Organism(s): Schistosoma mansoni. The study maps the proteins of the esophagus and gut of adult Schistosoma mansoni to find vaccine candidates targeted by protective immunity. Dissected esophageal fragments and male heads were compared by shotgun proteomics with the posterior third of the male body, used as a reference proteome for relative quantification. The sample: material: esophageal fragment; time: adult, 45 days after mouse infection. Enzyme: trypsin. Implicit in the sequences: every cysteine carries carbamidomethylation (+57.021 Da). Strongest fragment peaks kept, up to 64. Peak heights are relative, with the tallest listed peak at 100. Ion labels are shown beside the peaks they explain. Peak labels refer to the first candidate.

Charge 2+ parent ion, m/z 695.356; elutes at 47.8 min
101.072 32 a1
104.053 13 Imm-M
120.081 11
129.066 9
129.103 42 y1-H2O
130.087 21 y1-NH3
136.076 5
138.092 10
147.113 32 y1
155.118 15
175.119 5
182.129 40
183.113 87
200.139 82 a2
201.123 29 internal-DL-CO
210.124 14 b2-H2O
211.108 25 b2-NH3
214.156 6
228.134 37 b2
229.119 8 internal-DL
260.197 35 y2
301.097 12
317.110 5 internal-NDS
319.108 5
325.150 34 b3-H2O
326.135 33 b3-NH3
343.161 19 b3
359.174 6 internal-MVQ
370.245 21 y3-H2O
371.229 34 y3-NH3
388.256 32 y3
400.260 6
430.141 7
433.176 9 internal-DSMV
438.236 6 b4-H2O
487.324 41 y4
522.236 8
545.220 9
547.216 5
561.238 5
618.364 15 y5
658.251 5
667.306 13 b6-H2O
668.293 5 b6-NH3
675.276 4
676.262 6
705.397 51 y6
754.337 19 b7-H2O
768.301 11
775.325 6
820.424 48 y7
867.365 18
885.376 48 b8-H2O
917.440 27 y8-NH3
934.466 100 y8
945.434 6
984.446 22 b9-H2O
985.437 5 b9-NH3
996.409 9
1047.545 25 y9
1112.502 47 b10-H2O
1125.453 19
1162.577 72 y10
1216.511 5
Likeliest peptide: QVDLNDSMVQIK [0.99]
PTMs: none | Formula: C58H100N16O21S | Theoretical neutral mass: 1388.6970 Da | Intensity explained: 77% | Bonds covered: 10 of 11 | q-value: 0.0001